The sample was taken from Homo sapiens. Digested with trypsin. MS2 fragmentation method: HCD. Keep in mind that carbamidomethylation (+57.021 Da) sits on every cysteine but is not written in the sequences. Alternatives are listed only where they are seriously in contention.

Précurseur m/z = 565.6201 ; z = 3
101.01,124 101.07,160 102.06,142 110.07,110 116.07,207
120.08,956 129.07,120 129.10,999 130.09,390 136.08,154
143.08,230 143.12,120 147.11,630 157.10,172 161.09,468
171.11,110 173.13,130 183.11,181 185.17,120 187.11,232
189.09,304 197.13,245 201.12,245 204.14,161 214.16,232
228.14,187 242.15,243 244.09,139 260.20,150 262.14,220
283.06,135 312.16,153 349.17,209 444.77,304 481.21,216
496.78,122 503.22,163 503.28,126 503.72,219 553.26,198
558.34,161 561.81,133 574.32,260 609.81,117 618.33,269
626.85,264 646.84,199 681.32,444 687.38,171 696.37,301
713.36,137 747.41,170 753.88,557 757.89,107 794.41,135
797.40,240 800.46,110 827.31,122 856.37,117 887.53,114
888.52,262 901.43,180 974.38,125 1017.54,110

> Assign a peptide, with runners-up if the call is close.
{"TSN(deam)VAREAALGAGFSDK": 0.99}

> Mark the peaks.
imm. E = 102.06, imm. F = 120.08, y1-H2O = 129.10, y1-NH3 = 130.09, y1 = 147.11, a2 = 161.09, b2 = 189.09, int ALG = 242.15, y2 = 262.14, y3 = 349.17, y5 = 553.26, y13²⁺ = 646.84, y7 = 681.32, y14²⁺ = 696.37, y15²⁺ = 753.88, y8 = 794.41, y16²⁺ = 797.40, b9 = 901.43

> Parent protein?
Trifunctional enzyme subunit beta, mitochondrial (HADHB, P55084), residues 112 to 128.

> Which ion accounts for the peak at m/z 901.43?
m/z 901.43 = b9; the first 9 residues (TSNVAREAA), charge 1+.